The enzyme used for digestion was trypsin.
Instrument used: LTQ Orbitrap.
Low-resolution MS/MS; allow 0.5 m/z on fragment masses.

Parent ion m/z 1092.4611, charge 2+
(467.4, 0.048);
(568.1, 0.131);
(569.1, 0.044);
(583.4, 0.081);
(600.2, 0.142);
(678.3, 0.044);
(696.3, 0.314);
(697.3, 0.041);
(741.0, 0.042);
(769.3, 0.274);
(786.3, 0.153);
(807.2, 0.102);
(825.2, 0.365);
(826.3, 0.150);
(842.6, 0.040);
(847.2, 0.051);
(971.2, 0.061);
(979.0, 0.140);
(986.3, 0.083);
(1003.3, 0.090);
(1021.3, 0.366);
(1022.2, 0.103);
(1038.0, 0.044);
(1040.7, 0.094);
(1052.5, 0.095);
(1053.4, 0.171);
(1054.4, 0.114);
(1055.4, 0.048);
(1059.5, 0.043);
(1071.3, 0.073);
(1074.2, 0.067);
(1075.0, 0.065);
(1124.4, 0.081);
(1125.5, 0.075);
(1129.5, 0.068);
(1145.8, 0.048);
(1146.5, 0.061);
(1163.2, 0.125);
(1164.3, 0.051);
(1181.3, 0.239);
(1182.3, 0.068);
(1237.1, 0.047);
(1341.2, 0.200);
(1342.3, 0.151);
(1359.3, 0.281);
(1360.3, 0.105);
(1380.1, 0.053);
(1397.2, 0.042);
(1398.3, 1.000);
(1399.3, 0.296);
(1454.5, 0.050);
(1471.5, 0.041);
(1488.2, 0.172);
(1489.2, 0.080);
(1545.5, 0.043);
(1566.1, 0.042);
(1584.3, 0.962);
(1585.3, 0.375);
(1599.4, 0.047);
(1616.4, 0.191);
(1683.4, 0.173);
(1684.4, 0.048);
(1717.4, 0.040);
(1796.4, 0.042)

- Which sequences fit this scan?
  NLC(+57.02)LVWGC(+57.02)C(+57.02)PVEGATC(+57.02)C(+57.02)K
Confidence: 99%

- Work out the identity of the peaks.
  568.1 [y4], 569.1 [y4 13C], 600.2 [b5], 696.3 [y6], 697.3 [y6 13C], 769.3 [b6-17], 786.3 [b6], 807.2 [y7-18], 825.2 [y7], 979.0 [y16^2], 986.3 [b8-17], 1003.3 [b8], 1021.3 [y9], 1022.2 [y9 13C], 1163.2 [b9], 1181.3 [y10], 1182.3 [y10 13C], 1341.2 [y11], 1359.3 [b11], 1360.3 [b11 13C], 1398.3 [y12], 1399.3 [y12 13C], 1471.5 [b12-17], 1488.2 [b12], 1489.2 [b12 13C], 1545.5 [b13], 1584.3 [y13], 1585.3 [y13 13C], 1599.4 [b14-17], 1616.4 [b14], 1683.4 [y14], 1684.4 [y14 13C], 1717.4 [b15], 1796.4 [y15]

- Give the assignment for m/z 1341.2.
  The peak at m/z 1341.2 belongs to y11, i.e. the last 11 residues (CCPVEGATCCK), charge 1+.